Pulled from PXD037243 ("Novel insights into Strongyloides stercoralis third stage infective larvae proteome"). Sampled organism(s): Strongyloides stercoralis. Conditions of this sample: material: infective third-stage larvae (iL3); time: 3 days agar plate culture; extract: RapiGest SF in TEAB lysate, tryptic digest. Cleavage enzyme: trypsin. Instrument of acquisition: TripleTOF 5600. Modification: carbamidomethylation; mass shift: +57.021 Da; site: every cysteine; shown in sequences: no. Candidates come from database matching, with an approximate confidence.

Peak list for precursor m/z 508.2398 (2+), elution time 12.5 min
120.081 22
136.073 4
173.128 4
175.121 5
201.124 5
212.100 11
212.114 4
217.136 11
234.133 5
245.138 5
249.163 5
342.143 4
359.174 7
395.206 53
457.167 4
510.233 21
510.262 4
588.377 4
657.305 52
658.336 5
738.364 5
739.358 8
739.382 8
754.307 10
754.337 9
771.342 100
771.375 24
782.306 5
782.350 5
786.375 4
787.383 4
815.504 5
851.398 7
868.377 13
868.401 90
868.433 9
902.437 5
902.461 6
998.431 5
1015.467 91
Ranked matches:
1. FPNFDGYR (0.99)
Calculated mass: 1014.4559 Da; Precursor error: +9.0 ppm; Intensity explained: 70%; Cleavages seen: 6 of 7; Measured neutral mass: 1014.465 Da
Fragment assignments: 120.081 immonium F; 175.121 y1; 217.136 a2; 342.143 b3-17; 359.174 b3; 395.206 y3; 510.233 y4; 657.305 y5; 771.342 y6; 868.401 y7; 1015.467 p